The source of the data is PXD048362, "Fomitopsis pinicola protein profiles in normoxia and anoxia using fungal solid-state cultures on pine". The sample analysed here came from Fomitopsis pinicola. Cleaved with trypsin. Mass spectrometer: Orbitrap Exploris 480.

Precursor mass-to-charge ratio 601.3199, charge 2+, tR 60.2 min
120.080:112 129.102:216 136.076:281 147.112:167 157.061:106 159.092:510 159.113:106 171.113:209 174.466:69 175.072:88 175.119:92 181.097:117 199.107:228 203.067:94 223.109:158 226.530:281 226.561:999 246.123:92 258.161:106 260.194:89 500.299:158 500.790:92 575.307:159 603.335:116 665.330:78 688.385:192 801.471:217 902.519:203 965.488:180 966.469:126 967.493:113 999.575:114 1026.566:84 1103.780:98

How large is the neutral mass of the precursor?
Result 1200.625 Da; calc: (m/z − 1.00728) × 2.

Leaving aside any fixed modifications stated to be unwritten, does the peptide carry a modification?
No.

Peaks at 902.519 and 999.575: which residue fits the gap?
The interval measures 97.056 and matches proline (P), residue mass 97.053.

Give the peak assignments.
129.102  y1-H2O
147.112  y1
175.072  a2
203.067  b2
500.299  y9++
575.307  y5
688.385  y6
801.471  y7
902.519  y8
999.575  y9

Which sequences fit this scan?
SDPTIIDLAEK (confidence 0.99)

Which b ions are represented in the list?
b2.

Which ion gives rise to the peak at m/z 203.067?
The ion b2 gives the peak at m/z 203.067; it corresponds to the first 2 residues (SD), charge 1+.